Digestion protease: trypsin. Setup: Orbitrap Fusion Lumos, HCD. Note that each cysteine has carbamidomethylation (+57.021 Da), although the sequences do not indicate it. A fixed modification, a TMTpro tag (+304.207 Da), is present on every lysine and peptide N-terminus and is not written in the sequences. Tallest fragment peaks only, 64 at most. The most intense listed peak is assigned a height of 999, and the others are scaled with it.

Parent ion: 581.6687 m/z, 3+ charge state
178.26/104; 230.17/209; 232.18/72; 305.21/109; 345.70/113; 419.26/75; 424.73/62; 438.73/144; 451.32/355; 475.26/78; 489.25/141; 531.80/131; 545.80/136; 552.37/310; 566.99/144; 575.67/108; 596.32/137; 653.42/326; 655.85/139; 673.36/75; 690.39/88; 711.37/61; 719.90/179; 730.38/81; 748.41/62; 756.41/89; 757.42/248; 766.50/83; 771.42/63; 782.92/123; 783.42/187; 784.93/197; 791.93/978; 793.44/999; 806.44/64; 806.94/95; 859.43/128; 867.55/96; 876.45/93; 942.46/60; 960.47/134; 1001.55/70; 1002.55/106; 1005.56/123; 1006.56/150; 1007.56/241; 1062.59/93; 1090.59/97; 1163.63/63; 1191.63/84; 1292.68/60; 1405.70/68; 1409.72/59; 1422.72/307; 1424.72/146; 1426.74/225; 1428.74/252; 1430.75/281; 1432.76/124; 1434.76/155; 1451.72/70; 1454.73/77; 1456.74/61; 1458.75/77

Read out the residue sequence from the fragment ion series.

The neutral mass calculated from the precursor m/z 581.6687 and charge 3+ is 1741.984 Da.

y ladder, starting at 19.018 for water plus a proton, read from the C-terminus:
y1 451.32: +432.30 = K(+304.21)
y2 552.37: +101.05 = T
y3 653.42: +101.05 = T
y4 766.50: +113.08 = L/I
y5 867.55: +101.05 = T
Interval from the last y ion to the full peptide (MH+): 875.44 = a gap (residues unknown)

b series (read from the N-terminus; start 1.007, a proton):
b1 419.26: +418.25 = N with the terminal +304.21
b3 690.39: +271.13 = a gap that may be D + R (this step gives no order)
b? 876.45: +186.06 = a gap that may be W, or A + D, or E + G (this step gives no order)
b? 1090.59: +214.14 = a gap that may be L/I + T (this step gives no order)
b? 1191.63: +101.04 = T
b? 1292.68: +101.05 = T
From the end of the b ladder to the whole peptide (MH+, less water): 432.30 = K(+304.21)

Combined: N[271.13 Da][186.06 Da]TLTTK. These steps give only the mass of each gap. L is written for L/I.

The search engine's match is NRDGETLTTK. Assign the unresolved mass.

Gap 271.13 -> RD (271.128)
Gap 186.06 -> GE (186.064)
Calculated mass 1741.982 Da; observed 1741.984 Da.

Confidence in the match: very high
Labelled peaks:
  305.21 cleaved tag
  345.70 b3(2+)
  419.26 b1
  438.73 b5(2+)
  451.32 y1
  489.25 b6(2+)
  545.80 b7(2+)
  552.37 y2
  575.67 precursor-H2O(3+)
  596.32 b8(2+)
  653.42 y3
  673.36 b3-NH3
  690.39 b3
  730.38 b4-NH3
  766.50 y4
  859.43 b5-NH3
  867.55 y5
  876.45 b5
  960.47 b6-NH3
  1062.59 a7
  1090.59 b7
  1163.63 a8
  1191.63 b8
  1292.68 b9